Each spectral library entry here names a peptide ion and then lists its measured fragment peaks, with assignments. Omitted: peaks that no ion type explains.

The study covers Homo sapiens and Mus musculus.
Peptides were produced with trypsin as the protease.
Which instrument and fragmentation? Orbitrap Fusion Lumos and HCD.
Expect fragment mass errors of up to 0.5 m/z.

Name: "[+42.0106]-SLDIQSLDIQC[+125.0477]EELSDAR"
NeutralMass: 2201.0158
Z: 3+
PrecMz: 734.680
masses: [175.14, 229.12, 243.09, 246.13, 330.21, 340.23, 343.15, 358.21, 359.15, 361.17, 448.22, 471.26, 561.31, 578.32, 579.41, 672.30, 690.35, 781.49, 801.47, 819.38, 820.42, 857.52, 1047.53, 1048.47, 1158.53, 1159.43, 1175.52, 1176.47, 1288.65, 1289.56, 1403.58, 1404.57]
heights: [117, 554, 182, 681, 120, 141, 111, 763, 156, 116, 317, 298, 352, 156, 186, 128, 350, 119, 106, 285, 116, 159, 999, 580, 209, 135, 459, 226, 176, 129, 227, 146]
ion: ["y1", "y2-17", "b2", "y2", "a3", "b3-18", "y3-18", "b3", "b3 13C", "y3", "y4", "b4", "y5", "b10^2", "y9-18^2", "y6-18", "y6", "b7-18", "y7-18", "y7", "y7 13C", "y14-18^2", "y8", "y8 13C", "y9-17", "y9-17 13C", "y9", "y9 13C", "y10", "y10 13C", "y11", "y11 13C"]
Confidence: almost certain

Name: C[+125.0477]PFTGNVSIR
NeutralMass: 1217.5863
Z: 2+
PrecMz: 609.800
masses: [120.10, 175.12, 201.10, 271.19, 288.22, 298.21, 375.24, 473.17, 474.35, 475.28, 556.24, 588.36, 589.38, 628.37, 645.37, 646.36, 728.43, 745.38, 746.41, 747.37, 875.48, 893.48, 894.48]
heights: [323, 451, 88, 95, 159, 85, 729, 82, 490, 88, 83, 633, 159, 91, 999, 361, 126, 86, 764, 263, 128, 646, 322]
ion: ["imm F", "y1", "a1", "y2-17", "y2", "a2", "y3", "b3", "y4", "y4 13C", "b4-18", "y5", "y5 13C", "y6-17", "y6", "y6 13C", "y7-18", "b6", "y7", "y7 13C", "y8-18", "y8", "y8 13C"]
Confidence: almost certain